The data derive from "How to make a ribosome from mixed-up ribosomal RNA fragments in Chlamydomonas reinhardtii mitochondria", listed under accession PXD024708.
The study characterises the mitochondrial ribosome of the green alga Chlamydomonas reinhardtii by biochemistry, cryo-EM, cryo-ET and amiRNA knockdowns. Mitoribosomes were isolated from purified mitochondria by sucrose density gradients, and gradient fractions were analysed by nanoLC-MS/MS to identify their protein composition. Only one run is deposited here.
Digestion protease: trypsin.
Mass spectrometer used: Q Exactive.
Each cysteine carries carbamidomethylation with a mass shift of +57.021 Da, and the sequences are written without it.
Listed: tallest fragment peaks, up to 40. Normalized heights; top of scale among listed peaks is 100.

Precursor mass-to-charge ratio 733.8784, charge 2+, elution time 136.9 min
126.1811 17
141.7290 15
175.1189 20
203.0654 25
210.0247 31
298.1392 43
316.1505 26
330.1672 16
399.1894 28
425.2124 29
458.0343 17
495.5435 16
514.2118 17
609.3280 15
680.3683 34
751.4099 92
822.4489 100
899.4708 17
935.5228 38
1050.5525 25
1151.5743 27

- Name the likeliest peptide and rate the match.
  DSLTDLAAAALSYR
Chance of being right: 99%

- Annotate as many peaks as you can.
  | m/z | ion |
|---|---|
| 175.1189 | y1 |
| 203.0654 | b2 |
| 298.1392 | b3-H2O |
| 316.1505 | b3 |
| 330.1672 | internal LTD |
| 399.1894 | b4-H2O |
| 425.2124 | y3 |
| 514.2118 | b5-H2O |
| 609.3280 | y5 |
| 680.3683 | y6 |
| 751.4099 | y7 |
| 822.4489 | y8 |
| 935.5228 | y9 |
| 1050.5525 | y10 |

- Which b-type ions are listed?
  b2 and b3.

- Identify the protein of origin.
  Uncharacterized protein (CHLRE_03g145867v5, A0A2K3DVD3), residues 686 to 699.

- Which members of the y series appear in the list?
  y1, y3, y5, y6, y7, y8, y9 and y10.

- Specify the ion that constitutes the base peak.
  The identity of the m/z 822.4489 peak is y8: the last 8 residues (AAAALSYR), charge 1+.